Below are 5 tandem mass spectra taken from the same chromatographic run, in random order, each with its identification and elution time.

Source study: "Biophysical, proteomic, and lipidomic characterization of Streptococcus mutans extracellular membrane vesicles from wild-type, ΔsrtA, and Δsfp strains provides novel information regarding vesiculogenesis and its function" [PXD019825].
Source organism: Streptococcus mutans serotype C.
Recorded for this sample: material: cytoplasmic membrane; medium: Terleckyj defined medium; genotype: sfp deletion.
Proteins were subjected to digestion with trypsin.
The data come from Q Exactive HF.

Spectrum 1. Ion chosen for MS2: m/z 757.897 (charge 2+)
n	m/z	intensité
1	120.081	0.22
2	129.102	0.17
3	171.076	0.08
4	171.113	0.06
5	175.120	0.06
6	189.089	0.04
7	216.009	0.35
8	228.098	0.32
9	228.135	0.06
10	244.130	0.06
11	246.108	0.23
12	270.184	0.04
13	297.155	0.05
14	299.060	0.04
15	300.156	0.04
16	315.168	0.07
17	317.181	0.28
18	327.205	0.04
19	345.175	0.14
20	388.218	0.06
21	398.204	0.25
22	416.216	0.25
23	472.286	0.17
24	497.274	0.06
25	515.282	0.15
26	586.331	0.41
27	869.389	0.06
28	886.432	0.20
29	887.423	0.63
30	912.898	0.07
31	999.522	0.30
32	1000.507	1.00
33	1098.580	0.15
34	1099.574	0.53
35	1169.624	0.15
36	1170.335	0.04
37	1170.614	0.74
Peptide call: TSGVAVIEGN(deam)NPSLR, probability 95%
Explained peaks:
171.076 b2-H2O
171.113 internal-VA
175.120 y1
189.089 b2
228.098 b3-H2O
228.135 internal-GVA
244.130 internal-SGV
246.108 b3
270.184 internal-VAV
300.156 internal-IEG
315.168 internal-SGVA
317.181 a4
327.205 internal-GVAV
345.175 b4
388.218 a5
398.204 b5-H2O
416.216 b5
472.286 y4
497.274 b6-H2O
515.282 b6
586.331 y5
887.423 y8
1000.507 y9
1099.574 y10
1170.614 y11
Retention time: 51.4 min

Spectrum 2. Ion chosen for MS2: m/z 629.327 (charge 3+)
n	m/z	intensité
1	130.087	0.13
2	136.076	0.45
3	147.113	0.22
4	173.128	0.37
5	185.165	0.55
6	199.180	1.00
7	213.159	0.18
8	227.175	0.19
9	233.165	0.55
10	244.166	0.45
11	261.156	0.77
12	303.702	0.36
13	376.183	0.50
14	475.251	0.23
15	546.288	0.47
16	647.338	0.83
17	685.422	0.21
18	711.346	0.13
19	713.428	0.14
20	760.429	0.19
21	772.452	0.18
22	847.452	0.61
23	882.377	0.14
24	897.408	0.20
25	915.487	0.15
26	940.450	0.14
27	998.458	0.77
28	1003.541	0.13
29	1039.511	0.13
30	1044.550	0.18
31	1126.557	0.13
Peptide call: LITVHM(ox)GN(deam)GVSLTAVDGGK, probability 90%
Explained peaks:
130.087 y1-NH3
147.113 y1
199.180 a2
227.175 b2
261.156 y3
376.183 y4
475.251 y5
546.288 y6
647.338 y7
847.452 y9
940.450 b9
1003.541 y11
1126.557 b11
Retention time: 60.1 min

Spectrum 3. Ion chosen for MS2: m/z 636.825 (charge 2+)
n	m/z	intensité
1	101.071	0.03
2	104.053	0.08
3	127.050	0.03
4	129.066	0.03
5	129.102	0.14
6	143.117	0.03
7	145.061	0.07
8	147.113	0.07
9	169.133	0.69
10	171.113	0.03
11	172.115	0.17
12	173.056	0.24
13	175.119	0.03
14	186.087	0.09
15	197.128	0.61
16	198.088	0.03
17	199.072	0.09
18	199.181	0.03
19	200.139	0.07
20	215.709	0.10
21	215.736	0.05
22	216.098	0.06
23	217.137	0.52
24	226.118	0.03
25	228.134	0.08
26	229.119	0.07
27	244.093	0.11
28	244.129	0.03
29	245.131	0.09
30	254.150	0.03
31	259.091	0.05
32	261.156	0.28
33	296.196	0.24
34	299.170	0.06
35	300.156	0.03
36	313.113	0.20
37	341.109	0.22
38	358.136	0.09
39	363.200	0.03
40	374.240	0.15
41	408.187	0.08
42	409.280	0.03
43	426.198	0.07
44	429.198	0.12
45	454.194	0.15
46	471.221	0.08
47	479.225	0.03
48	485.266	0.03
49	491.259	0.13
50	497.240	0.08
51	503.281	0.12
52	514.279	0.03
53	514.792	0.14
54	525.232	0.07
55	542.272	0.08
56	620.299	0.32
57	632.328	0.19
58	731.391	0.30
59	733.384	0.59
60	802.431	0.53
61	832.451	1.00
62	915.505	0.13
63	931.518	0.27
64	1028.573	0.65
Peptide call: N(deam)GANLAVEEINK, probability 95%
Explained peaks:
129.102 y1-H2O
145.061 a2
147.113 y1
173.056 b2
216.098 a3
244.093 b3
244.129 y2-NH3
261.156 y2
299.170 internal-ANL
300.156 internal-AVE
341.109 b4-NH3
358.136 b4
374.240 y3
429.198 internal-AVEE
454.194 b5-NH3
471.221 b5
503.281 y4
525.232 b6-NH3
632.328 y5
731.391 y6
802.431 y7
Retention time: 55.0 min

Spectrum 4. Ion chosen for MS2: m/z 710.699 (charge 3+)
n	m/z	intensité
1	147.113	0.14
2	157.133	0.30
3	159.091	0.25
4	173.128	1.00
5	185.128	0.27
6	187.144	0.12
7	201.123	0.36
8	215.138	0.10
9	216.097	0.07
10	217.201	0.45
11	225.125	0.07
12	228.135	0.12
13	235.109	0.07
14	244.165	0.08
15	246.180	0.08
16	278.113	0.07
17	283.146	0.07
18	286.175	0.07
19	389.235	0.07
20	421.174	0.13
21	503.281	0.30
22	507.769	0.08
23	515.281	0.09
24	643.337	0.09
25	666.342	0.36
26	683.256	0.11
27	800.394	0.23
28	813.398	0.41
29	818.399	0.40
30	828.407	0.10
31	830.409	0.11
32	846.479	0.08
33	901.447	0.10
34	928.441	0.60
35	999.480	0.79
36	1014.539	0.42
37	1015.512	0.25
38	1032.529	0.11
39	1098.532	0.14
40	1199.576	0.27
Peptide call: IATMKGDTITVADFYNE(me)VK, probability 90%
Explained peaks:
147.113 y1
157.133 a2
173.128 internal-TV-CO
185.128 b2
187.144 internal-TI-CO
201.123 internal-TV
215.138 internal-TI
246.180 y2
278.113 internal-YN
286.175 b3
389.235 y3
503.281 y4
507.769 b10-H2O^2+
666.342 y5
800.394 b8-H2O
813.398 y6
818.399 b8
928.441 y7
999.480 y8
1014.539 b10-H2O
1015.512 b10-NH3
1032.529 b10
1098.532 y9
1199.576 y10
Retention time: 89.4 min

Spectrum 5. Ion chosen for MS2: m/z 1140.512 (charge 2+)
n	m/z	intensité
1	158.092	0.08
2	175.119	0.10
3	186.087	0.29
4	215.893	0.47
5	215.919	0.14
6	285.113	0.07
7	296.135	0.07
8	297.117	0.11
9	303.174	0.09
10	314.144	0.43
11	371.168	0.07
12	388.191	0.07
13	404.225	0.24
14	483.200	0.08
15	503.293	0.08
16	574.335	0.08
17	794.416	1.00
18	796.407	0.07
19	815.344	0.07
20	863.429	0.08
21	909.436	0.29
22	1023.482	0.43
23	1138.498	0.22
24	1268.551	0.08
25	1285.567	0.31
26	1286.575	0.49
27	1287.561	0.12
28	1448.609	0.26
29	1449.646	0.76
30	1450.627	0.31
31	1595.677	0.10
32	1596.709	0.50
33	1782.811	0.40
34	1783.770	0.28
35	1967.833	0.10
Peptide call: NAQGQWFYFDNN(deam)GYAVTGAR, probability 99%
Explained peaks:
158.092 a2
175.119 y1
186.087 b2
296.135 b3-H2O
297.117 b3-NH3
303.174 y3
314.144 b3
371.168 b4
404.225 y4
503.293 y5
574.335 y6
794.416 y8
815.344 b7-NH3
909.436 y9
1023.482 y10
1138.498 y11
1268.551 y12-NH3
1285.567 y12
1286.575 y12 isotope
Retention time: 96.8 min